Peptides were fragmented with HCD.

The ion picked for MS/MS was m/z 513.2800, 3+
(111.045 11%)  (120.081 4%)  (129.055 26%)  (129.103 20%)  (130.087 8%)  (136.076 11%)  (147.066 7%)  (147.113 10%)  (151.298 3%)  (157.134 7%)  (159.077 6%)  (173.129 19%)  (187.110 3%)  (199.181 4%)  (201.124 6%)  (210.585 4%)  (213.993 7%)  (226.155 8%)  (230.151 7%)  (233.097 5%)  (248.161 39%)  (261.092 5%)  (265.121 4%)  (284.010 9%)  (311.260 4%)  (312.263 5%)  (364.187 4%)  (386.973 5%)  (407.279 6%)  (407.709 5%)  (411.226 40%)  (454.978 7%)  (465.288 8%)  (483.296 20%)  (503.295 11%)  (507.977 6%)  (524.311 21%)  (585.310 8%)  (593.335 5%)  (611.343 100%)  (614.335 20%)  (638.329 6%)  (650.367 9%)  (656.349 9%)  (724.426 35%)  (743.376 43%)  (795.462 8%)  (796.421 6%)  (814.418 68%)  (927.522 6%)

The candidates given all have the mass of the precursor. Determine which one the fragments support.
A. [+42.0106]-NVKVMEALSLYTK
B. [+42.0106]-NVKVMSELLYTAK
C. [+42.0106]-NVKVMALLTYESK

Chosen: A ([+42.0106]-NVKVMEALSLYTK). b and y ions matched to peaks: 12 for A, 3 for B and 3 for C.

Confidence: 90%
Matched peaks:
y1-H2O	129.103
y1-NH3	130.087
imm(Y)	136.076
y1	147.113
int(LS-CO)	173.129
int(LS)	201.124
y2-H2O	230.151
int(ME-CO)	233.097
y2	248.161
int(ME)	261.092
int(YT)	265.121
int(SLY)	364.187
b7++	407.709
y3	411.226
b4-H2O	465.288
b4	483.296
y4	524.311
y5-H2O	593.335
y5	611.343
b5	614.335
y6	724.426
b6	743.376
y7	795.462
b7	814.418